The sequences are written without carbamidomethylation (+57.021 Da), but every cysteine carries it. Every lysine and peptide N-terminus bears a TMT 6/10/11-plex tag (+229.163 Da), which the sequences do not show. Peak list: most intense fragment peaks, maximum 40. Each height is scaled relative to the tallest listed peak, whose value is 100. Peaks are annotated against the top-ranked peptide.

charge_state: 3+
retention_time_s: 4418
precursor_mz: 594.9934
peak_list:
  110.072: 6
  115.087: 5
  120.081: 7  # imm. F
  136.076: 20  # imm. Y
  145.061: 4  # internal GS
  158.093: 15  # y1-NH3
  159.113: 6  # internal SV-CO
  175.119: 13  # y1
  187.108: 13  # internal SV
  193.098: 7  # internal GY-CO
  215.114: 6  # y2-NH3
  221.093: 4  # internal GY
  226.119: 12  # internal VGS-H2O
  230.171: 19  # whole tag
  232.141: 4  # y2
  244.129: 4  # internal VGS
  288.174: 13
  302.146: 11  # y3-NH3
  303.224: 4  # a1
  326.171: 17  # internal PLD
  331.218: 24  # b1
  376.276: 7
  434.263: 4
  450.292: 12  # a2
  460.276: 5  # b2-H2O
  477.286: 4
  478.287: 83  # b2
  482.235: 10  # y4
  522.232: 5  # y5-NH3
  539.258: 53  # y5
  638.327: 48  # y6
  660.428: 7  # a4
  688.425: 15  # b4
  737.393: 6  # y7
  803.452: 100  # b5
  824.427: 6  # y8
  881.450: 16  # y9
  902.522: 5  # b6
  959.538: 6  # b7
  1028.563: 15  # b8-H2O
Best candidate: TFPLDVGSVVGYSGR (0.99)
Modifications: only the fixed ones
Chemical formula: C78[13C]4H128N19[15N]O24
Calculated monoisotopic mass: 1781.9515 Da
Bond coverage: 12 of 14
Protein: Prolyl endopeptidase (Prep, Q9QUR6)
Taxon: Mus musculus
Measured neutral mass: 1781.958 Da

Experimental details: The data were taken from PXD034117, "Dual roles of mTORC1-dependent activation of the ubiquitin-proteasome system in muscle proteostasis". The origin of the sample is Mus musculus. Recorded for this sample: material: skeletal muscle. The protease used was trypsin. Source instrument: Q Exactive HF.